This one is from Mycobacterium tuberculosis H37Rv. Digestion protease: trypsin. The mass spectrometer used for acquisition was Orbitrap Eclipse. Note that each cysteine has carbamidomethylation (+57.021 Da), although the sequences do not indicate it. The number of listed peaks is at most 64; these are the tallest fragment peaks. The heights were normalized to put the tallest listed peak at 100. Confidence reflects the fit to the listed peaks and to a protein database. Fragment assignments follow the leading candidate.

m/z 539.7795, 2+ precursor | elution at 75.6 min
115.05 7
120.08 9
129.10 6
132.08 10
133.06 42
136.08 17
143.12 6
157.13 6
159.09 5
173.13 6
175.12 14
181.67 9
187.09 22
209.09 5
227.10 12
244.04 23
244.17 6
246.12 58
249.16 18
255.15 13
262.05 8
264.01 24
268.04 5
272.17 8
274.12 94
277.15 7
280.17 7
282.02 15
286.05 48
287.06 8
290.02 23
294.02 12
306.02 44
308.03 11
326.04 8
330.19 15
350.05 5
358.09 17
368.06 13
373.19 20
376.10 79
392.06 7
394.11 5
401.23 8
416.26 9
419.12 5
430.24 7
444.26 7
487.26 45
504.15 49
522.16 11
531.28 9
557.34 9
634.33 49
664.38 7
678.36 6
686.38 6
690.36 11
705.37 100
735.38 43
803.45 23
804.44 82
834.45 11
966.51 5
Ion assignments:
y1 +R 175.12
y4 +VAA 416.26
y5 +D 531.28
y6 +F 678.36
y7 +G 735.38
y8 +V 834.45
b2-H2O 227.10
F immonium 120.08
Peptide call: [Acetyl]-TTVGFDVAAR
Estimated probability: 90%
Modifications: acetylation on the N-terminus; Molecular formula: C47H75N13O16; Calculated mass: 1077.5455 Da; Mass error: -1.0 ppm; Matched intensity: 9%; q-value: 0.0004; Protein match: 4-hydroxy-tetrahydrodipicolinate synthase (dapA, P9WP25); Location: 2-11
Probable co-eluting peptide: SWVAFGASPR (2+, m/z 539.28): y2 272.17, b2 274.12, b3 373.19, y4 430.24, y5 487.26, y6 634.33, y7 705.37, y8 804.44